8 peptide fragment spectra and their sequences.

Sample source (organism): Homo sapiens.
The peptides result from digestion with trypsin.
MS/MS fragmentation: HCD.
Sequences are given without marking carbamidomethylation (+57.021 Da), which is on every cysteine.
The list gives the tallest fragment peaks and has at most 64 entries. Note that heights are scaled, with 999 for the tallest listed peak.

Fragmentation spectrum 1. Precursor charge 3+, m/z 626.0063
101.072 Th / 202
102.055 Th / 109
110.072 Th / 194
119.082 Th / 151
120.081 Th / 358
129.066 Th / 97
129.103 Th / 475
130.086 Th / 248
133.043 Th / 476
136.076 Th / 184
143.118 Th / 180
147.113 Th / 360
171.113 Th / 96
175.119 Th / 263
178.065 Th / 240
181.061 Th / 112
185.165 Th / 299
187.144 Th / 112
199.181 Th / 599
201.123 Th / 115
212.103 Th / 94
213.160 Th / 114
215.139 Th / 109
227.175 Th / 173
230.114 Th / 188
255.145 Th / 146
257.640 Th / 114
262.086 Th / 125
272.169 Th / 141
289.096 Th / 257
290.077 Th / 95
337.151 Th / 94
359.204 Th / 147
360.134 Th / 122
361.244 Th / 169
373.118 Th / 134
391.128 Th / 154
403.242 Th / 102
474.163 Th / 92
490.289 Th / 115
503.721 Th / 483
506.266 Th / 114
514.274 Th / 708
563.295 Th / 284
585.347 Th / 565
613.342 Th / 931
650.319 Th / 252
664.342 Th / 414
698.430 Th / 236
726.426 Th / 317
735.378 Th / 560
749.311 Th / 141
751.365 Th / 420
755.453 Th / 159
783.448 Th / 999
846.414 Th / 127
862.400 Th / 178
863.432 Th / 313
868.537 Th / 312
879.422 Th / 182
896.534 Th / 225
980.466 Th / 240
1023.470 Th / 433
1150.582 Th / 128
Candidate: RQTQVLGLTQTCETLK (prob. 99%)
Molecular formula: C78H138N24O27S
Error: +4.6 ppm
Matched intensity: 52%
Peak labels:
mz,ion
783.45,b7
613.34,b5
514.27,b4
585.35,a5
133.04,imm C(cam)
129.10,y1-18
751.37,y6
147.11,y1
726.43,b6
868.54,a8
650.32,y5
130.09,y1-17
980.47,y8
698.43,a6
896.53,b8
101.07,imm Q
879.42,y7
862.40,y7-17
361.24,y3
755.45,a7
391.13,int(TCE)
373.12,int(TCE-18)
1150.58,y10
490.29,y4
257.64,b4(2+)
102.06,imm E

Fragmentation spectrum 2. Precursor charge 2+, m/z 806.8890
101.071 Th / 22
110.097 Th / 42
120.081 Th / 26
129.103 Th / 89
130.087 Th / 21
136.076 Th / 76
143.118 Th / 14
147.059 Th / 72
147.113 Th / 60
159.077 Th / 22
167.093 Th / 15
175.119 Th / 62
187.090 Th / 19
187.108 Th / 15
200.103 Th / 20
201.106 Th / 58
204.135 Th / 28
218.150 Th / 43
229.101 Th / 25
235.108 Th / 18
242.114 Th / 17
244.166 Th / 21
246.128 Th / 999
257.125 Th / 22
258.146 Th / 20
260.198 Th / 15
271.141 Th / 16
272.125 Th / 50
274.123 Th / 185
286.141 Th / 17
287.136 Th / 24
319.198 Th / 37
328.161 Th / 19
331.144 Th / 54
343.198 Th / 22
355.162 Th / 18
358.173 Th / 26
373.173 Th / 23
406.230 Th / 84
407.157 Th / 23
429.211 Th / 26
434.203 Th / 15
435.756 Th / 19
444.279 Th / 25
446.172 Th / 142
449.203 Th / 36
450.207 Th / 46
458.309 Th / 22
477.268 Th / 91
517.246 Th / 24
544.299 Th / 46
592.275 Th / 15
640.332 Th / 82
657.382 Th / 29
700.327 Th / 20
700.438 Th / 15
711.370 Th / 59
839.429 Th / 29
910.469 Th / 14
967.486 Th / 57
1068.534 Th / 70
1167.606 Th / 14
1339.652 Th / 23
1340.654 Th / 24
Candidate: (carb)-MVGDVTGAQAYASTAK (prob. 99%)
Molecular formula: C67H109N19O25S
Error: +4.4 ppm
Matched intensity: 77%
Peak labels:
mz,ion
246.13,a2
274.12,b2
446.17,b4
477.27,y5
129.10,y1-18
406.23,y4
640.33,y6
136.08,imm Y
147.06,a1
1068.53,y11
147.11,y1
711.37,y7
967.49,y10
331.14,b3
272.13,int(VGD)
218.15,y2
319.20,y3
839.43,y8
358.17,int(TGAQ)
1340.65,y14 isotope
1339.65,y14
373.17,int(GDVT)
101.07,imm Q
257.13,int(GAQ)
159.08,int(TG)
130.09,y1-17
258.15,int(VTG)
200.10,int(AQ)
328.16,int(GAQA)
235.11,int(AY)
271.14,int(AQA)
434.20,int(AQAY)
910.47,y9
1167.61,y12

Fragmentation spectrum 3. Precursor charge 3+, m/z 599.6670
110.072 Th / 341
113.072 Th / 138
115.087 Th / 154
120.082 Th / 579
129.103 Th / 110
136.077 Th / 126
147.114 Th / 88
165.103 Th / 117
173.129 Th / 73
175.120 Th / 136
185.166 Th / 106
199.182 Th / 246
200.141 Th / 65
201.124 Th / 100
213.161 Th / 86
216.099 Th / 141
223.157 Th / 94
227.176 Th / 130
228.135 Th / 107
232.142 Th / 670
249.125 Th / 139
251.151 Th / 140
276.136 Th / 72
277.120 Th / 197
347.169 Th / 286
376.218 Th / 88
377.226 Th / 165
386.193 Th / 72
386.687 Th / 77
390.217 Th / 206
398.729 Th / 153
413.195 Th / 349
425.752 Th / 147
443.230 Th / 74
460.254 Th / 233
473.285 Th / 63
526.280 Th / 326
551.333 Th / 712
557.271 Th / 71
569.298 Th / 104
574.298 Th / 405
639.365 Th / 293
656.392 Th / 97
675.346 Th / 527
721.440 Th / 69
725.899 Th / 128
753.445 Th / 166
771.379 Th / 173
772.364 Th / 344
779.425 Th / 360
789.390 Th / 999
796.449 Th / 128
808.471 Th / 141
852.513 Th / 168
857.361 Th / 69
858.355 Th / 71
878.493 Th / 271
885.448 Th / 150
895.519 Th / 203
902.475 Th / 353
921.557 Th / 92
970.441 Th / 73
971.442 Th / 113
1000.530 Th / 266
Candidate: FQHILR(cit)VLNTNIDGR (prob. 99%)
Molecular formula: C79H129N25O23
Error: +5.5 ppm
Matched intensity: 69%
Peak labels:
mz,ion
789.39,y7
232.14,y2
120.08,imm F
675.35,y6
574.30,y5
779.43,b6-17
902.48,y8
413.20,b3
772.36,y7-17
110.07,imm H
526.28,b4
639.37,b5
347.17,y3
878.49,b7-17
199.18,int(IL-28)
460.25,y4
390.22,b6-17(2+)
895.52,b7
771.38,y7-18
398.73,b6(2+)
885.45,y8-17
216.10,int(NT)
251.15,int(HI)
175.12,y1
227.18,int(IL)
796.45,b6
228.14,int(LN)
185.17,int(VL-28)
223.16,int(HI-28)
213.16,int(VL)
386.69,y7-17(2+)
443.23,y4-17
386.19,y7-18(2+)
276.14,b2
557.27,y5-17
200.14,int(LN-28)

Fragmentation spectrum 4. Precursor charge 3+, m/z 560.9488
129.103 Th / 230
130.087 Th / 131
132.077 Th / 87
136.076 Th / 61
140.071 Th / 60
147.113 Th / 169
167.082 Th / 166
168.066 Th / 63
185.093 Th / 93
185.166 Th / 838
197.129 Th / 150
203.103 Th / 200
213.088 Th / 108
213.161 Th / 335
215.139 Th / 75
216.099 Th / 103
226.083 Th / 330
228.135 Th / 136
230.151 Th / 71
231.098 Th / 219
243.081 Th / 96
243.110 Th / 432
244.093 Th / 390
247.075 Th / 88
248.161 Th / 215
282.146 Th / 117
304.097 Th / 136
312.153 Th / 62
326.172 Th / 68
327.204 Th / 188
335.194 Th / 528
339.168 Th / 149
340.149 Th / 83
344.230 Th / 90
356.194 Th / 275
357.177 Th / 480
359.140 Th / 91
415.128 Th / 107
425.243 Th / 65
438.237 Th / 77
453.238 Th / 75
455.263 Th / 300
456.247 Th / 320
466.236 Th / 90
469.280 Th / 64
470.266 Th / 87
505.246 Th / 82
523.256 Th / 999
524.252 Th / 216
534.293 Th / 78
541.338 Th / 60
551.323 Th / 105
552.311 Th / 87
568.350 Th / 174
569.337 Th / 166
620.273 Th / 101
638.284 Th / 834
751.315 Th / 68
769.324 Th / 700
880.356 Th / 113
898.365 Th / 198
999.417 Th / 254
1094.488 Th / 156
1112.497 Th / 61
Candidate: VINQILTEMDGMSTK isolated at M+1 (prob. 90%)
Molecular formula: C70H122N18O25S2
Matched intensity: 70%
Peak labels:
mz,ion
523.26,y5
185.17,a2
638.28,y6
769.32,y7
335.19,y3
243.11,int(NQ)
213.16,b2
455.26,b4
356.19,int(INQ)
999.42,y9
129.10,y1-18
231.10,int(TE)
248.16,y2
203.10,int(TE-28)
898.37,y8
327.20,b3
568.35,b5
147.11,y1
1094.49,y10-18
197.13,int(LT-18)
228.14,int(IN)
304.10,int(MDG)
130.09,y1-17
880.36,y8-18
213.09,int(TE-18)
551.32,b5-17
620.27,y6-18
466.24,y4
247.08,int(MD)
505.25,y5-18
438.24,b4-17
215.14,int(LT)
230.15,y2-18
751.32,y7-18
469.28,int(INQI)
1112.50,y10

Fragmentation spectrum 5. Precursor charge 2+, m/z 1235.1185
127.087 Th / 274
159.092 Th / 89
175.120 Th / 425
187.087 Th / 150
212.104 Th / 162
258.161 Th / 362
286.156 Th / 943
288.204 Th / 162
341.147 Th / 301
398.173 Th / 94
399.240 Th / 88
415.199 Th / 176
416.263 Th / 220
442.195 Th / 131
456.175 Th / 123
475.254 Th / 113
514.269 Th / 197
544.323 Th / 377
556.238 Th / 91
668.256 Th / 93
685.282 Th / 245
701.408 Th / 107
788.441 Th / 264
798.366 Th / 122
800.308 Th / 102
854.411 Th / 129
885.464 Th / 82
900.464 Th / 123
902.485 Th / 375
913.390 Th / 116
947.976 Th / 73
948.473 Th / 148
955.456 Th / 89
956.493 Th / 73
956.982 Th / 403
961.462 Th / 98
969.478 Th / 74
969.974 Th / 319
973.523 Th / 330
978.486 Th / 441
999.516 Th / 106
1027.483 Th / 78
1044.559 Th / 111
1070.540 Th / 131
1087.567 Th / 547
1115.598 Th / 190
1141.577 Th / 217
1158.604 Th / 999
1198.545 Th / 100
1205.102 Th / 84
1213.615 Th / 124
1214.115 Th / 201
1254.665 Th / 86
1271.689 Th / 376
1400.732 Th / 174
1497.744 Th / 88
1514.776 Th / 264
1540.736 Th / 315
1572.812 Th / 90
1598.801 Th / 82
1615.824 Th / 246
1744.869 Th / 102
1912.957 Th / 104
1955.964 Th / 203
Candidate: VWLDPNETNEIANANSR(cit)QQIR (prob. 99%)
Molecular formula: C104H165N33O37
Error: +7.3 ppm
Matched intensity: 76%
Peak labels:
mz,ion
1158.60,y10
286.16,b2
1087.57,y9
978.49,y17(2+)
175.12,y1
544.32,y4
1271.69,y11
902.49,y7
258.16,a2
973.52,y8
969.97,y17-17(2+)
341.15,int(PNE)
788.44,y6
1514.78,y13
1615.82,y14
685.28,int(PNETNE)
416.26,y3
1141.58,y10-17
1955.96,y17
514.27,b4
415.20,int(WLD)
1400.73,y12
288.20,y2
212.10,int(PN)
1070.54,y9-17
442.20,int(PNET)
854.41,b7
456.18,int(DPNE)
701.41,y5
1744.87,y15
1198.55,b10
556.24,int(PNETN)
159.09,imm W
955.46,b8
399.24,b3
1497.74,y13-17
1254.67,y11-17
1598.80,y14-17
885.46,y7-17
1027.48,b18(2+)
969.48,y17-18(2+)
956.49,y8-17

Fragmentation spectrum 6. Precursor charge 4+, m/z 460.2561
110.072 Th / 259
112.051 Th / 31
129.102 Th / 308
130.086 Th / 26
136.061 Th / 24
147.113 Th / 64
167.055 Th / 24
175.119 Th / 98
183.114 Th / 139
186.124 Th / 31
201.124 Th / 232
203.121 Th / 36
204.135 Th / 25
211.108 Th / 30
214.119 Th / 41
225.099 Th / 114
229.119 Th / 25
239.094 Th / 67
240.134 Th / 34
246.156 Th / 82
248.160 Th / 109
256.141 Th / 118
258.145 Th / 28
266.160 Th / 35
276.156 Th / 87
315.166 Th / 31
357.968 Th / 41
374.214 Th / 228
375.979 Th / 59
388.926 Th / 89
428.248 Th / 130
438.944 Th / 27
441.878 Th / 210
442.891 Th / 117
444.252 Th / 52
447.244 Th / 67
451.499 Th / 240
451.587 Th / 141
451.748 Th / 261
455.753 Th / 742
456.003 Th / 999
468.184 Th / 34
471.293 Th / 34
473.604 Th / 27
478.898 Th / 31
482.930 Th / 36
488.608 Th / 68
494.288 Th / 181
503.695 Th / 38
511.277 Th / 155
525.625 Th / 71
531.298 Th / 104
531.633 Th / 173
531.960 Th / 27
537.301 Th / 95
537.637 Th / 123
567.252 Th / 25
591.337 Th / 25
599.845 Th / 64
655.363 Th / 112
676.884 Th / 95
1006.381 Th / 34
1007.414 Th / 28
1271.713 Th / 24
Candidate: EVEKAKRALSSQHQAR (prob. 90%)
Molecular formula: C76H132N28O25
Error: +1.9 ppm
Matched intensity: 55%
Peak labels:
mz,ion
456.00,parent-17(4+)
455.75,parent-18(4+)
110.07,imm H
201.12,a2
374.21,y3
494.29,y13(3+)
511.28,y4
451.59,y12(3+)
428.25,int(VEKA)
537.64,y14(3+) isotope
256.14,y4(2+)
655.36,b12-18(2+)
175.12,y1
537.30,y14(3+)
676.88,y12(2+)
246.16,y2
240.13,int(EK-18)
211.11,b2-18
258.15,int(EK)
591.34,b11-18(2+)
229.12,b2

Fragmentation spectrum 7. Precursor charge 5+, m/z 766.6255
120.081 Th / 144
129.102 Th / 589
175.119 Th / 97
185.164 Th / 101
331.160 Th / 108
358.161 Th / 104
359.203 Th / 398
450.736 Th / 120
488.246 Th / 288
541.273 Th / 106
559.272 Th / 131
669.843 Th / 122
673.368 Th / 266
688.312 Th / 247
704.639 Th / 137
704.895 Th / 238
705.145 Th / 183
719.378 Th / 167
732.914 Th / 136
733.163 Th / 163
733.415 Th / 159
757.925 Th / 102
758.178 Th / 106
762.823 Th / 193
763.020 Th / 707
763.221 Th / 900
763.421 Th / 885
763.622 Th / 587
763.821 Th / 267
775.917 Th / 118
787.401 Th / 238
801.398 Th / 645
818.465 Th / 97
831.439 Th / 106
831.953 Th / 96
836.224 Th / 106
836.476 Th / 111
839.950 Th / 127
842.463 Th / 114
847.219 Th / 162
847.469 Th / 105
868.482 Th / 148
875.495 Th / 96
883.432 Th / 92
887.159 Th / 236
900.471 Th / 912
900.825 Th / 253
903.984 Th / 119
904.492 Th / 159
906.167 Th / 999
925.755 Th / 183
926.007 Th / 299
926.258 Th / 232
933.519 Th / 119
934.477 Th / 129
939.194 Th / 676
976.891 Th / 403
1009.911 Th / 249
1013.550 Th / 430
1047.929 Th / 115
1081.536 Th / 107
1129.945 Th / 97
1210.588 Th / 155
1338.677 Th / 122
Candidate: KSDIDEIVLVGGSTRIPKIQQLVKEFFNGKEPSR isolated at M+1 (prob. 90%)
Molecular formula: C171H283N47O52
Matched intensity: 73%
Peak labels:
mz,ion
906.17,y24(3+)
900.47,b8
763.22,parent-17(5+) isotope
763.42,parent-17(5+) 2nd isotope
763.02,parent-17(5+)
939.19,y25(3+)
801.40,b7
763.62,parent-17(5+) 3rd isotope
1013.55,b9
976.89,y26(3+)
359.20,y3
488.25,y4
673.37,y6
1009.91,y27(3+)
688.31,b6
787.40,y7
887.16,y23(3+)
762.82,parent-18(5+)
719.38,y12(2+)
904.49,y15(2+) isotope
1210.59,y10
120.08,imm F
559.27,b5
934.48,y8
839.95,y14(2+)
1338.68,y11
669.84,y11(2+)
450.74,b8(2+)
903.98,y15(2+)
775.92,y13(2+)
842.46,b16(2+)
331.16,b3
1081.54,y9
541.27,y9(2+)
831.44,y14-17(2+)
358.16,int(IDE)
175.12,y1
883.43,b8-17

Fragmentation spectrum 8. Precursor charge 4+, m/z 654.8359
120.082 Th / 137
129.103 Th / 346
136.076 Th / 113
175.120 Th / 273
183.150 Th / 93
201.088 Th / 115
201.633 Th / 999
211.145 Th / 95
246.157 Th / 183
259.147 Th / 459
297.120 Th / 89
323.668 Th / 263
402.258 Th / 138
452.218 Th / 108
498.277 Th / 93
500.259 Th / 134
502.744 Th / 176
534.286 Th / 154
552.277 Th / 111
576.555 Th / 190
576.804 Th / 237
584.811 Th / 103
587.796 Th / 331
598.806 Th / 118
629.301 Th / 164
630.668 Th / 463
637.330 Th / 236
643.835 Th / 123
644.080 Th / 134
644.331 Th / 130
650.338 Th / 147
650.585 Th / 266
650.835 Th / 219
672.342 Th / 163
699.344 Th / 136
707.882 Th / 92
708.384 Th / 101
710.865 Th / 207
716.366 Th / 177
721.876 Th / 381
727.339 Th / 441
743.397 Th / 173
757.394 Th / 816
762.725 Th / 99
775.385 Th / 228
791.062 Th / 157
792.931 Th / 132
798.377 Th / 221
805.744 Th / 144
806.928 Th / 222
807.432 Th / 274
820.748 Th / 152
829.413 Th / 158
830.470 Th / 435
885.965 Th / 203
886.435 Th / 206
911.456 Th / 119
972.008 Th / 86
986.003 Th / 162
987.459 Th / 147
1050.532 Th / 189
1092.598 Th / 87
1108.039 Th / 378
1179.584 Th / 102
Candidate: (ac)-AAERQEALREFVAVTGAEEDRAR (prob. 99%)
Molecular formula: C109H178N36O39
Error: +3.6 ppm
Matched intensity: 76%
Peak labels:
mz,ion
201.63,y3(2+)
757.39,b13(2+)
630.67,y17(3+)
259.15,y4(2+)
727.34,b6
721.88,b12(2+)
1108.04,b20(2+)
587.80,y11(2+)
807.43,b14(2+) isotope
175.12,y1
650.59,parent-17(4+)
323.67,y5(2+)
576.80,y20(4+) isotope
637.33,y12(2+)
775.39,y14(2+)
806.93,b14(2+)
798.38,b7
650.84,parent-17(4+) isotope
710.87,y13(2+)
885.97,b16(2+)
576.56,y20(4+)
1050.53,b19(2+)
246.16,y2
716.37,y19(3+)
502.74,y9(2+)
629.30,y5-17
672.34,b11(2+)
986.00,b18(2+)
791.06,b21(3+)
534.29,b9(2+)
987.46,y9-17
650.34,parent-18(4+)
402.26,y3
120.08,imm F
699.34,a6
500.26,y4-17
911.46,b8
598.81,b10(2+)
201.09,int(AE)
552.28,y10(2+)
452.22,y8(2+)
1179.58,b10-17